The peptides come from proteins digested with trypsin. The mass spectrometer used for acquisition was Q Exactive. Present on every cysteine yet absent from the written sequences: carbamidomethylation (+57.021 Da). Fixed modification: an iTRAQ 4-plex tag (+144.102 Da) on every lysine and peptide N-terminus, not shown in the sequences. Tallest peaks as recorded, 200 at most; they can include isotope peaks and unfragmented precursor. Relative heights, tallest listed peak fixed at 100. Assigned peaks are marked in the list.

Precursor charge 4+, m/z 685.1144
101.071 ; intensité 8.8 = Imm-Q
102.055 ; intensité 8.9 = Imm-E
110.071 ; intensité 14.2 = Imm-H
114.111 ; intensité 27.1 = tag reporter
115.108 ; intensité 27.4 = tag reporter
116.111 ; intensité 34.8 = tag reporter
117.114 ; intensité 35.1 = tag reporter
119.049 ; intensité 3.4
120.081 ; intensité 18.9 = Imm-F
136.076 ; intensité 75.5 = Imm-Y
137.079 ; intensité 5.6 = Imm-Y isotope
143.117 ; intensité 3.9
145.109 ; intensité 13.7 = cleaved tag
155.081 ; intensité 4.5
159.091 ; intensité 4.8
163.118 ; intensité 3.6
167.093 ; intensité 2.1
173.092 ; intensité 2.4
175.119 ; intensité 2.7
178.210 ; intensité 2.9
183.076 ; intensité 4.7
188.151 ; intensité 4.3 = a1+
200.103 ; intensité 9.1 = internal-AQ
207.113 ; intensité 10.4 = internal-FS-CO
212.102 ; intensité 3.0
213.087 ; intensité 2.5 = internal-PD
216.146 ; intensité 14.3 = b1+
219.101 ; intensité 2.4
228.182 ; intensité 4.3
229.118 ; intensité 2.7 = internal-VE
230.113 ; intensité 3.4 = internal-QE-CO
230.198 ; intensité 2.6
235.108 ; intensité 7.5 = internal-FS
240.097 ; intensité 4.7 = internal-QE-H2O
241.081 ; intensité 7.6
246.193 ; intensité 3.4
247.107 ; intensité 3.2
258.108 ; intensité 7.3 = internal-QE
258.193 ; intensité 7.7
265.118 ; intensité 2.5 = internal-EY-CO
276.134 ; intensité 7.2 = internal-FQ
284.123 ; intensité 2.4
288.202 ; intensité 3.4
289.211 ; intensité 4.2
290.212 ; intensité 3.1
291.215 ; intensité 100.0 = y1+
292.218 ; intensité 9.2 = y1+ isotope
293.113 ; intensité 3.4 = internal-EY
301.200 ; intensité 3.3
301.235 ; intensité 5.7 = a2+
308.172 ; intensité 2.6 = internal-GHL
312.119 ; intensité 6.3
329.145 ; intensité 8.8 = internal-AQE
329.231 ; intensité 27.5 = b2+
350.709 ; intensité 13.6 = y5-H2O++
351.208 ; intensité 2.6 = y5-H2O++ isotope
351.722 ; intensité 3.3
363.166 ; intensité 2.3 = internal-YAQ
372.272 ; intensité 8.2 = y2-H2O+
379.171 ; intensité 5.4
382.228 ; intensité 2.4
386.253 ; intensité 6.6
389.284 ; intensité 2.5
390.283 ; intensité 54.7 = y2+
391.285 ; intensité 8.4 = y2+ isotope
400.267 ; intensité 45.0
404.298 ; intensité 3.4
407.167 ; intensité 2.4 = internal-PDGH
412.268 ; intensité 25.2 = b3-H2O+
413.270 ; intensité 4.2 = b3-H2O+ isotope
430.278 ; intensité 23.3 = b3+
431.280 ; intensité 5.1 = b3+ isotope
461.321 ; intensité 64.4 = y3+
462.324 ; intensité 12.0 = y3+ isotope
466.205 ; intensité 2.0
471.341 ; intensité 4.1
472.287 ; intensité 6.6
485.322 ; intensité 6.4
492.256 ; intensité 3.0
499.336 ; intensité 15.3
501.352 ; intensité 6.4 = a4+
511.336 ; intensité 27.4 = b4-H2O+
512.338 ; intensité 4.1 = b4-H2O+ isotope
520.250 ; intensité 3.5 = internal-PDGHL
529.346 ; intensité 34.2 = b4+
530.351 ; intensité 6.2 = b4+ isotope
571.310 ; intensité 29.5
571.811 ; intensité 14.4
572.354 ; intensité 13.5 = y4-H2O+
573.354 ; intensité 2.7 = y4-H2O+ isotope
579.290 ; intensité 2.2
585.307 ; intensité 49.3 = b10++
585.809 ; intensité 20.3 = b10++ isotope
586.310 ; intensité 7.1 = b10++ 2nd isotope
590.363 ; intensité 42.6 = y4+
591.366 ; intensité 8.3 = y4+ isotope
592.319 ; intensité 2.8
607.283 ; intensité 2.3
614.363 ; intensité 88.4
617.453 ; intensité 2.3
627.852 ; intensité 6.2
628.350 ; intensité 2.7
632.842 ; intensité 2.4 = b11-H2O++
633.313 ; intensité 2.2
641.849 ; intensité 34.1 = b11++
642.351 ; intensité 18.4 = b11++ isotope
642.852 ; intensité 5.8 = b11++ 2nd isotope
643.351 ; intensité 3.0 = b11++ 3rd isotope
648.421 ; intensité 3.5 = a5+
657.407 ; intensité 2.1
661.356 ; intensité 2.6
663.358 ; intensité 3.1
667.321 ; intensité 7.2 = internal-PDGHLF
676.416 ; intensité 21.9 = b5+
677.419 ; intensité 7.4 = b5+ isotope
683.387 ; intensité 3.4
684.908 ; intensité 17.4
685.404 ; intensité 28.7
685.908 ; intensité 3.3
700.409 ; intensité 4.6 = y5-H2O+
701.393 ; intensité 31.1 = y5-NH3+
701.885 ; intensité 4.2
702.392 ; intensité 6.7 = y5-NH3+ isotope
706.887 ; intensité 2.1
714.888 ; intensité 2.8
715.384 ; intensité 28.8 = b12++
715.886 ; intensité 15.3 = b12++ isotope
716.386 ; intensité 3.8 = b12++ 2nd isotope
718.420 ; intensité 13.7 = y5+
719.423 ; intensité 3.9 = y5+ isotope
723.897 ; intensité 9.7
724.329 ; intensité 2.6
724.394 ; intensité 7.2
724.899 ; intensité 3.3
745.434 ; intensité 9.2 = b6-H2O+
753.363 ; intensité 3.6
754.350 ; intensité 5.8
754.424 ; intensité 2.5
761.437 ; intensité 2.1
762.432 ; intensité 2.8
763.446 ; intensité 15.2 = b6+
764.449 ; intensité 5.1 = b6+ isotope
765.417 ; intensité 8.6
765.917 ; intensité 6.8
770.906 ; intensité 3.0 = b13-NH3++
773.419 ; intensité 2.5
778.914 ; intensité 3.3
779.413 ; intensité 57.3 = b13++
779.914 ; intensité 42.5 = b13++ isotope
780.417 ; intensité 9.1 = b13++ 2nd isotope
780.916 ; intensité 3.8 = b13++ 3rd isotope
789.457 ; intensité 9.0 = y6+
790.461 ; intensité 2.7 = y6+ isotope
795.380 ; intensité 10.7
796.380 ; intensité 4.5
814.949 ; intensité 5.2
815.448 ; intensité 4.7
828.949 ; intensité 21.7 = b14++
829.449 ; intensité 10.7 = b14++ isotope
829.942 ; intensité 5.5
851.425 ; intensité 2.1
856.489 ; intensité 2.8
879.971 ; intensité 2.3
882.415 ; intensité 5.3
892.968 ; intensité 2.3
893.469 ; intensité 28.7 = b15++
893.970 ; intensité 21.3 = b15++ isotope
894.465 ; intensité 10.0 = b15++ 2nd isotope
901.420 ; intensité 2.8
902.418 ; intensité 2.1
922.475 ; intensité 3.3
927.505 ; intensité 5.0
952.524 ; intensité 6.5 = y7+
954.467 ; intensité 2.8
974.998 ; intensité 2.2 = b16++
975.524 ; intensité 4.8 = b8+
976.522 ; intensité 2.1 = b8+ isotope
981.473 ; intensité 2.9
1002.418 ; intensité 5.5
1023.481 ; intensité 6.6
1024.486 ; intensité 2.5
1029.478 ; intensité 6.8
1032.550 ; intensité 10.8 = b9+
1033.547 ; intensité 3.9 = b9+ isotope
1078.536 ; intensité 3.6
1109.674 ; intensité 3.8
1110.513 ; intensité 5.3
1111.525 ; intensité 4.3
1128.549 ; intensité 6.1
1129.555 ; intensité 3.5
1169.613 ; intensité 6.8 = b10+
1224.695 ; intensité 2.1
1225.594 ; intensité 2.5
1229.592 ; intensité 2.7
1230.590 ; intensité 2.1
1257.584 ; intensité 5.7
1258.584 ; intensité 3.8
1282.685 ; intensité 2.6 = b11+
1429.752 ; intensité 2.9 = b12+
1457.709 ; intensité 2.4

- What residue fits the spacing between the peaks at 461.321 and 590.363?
  The interval measures 129.042 and matches glutamate (E), residue mass 129.043.

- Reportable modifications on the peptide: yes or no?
  No, none to report.

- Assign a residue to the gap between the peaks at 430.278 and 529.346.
  The peaks are 99.068 apart, matching valine (V) with residue mass 99.068.

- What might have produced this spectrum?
  AITVFSPDGHLFQVEYAQEAVK
ID confidence: 99%

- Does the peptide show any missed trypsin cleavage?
  No missed sites.